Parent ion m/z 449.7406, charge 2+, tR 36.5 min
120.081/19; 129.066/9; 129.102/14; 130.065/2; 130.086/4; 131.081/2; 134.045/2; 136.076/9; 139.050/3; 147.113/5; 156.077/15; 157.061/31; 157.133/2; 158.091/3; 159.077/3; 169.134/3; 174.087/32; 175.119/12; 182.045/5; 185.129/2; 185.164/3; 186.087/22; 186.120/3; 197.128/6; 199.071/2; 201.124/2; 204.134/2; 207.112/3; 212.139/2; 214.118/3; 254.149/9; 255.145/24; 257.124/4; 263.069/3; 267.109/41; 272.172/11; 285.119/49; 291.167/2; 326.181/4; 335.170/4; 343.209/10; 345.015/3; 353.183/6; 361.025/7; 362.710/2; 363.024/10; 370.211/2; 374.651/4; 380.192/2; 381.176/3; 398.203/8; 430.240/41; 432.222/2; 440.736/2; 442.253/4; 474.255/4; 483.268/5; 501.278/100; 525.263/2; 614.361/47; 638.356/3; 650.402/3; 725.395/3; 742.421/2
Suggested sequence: (fo)-AGQIASAPR (80%) or another sequence or form (20%)
Measured neutral mass: 897.467 Da
What each peak is: 175.12 = y1, 272.17 = y2, 343.21 = y3, 430.24 = y4, 501.28 = y5, 614.36 = y6, 742.42 = y7, 157.06 = b2, 285.12 = b3, 398.20 = b4, 158.09 = y1-NH3, 255.15 = y2-NH3, 326.18 = y3-NH3, 207.11 = y4-NH3++, 483.27 = y5-H2O, 725.40 = y7-NH3, 362.71 = y7-H2O++, 139.05 = b2-H2O, 267.11 = b3-H2O, 380.19 = b4-H2O, 381.18 = b4-NH3, 129.07 = a2, 257.12 = a3, 370.21 = a4, 440.74 = prec-H2O++, 131.08 = int(AS-CO), 157.13 = int(IA-CO), 159.08 = int(AS), 185.13 = int(IA), 186.09 = int(GQ)

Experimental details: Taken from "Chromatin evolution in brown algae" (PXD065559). Recorded for this sample: organism: Undaria pinnatifida; medium: Provasoli enriched seawater; extract: acid-extracted histones, in-gel trypsin digest; method: Orbitrap Astral, data-dependent acquisition. Protein digestion was performed with trypsin. The method of fragmentation was HCD.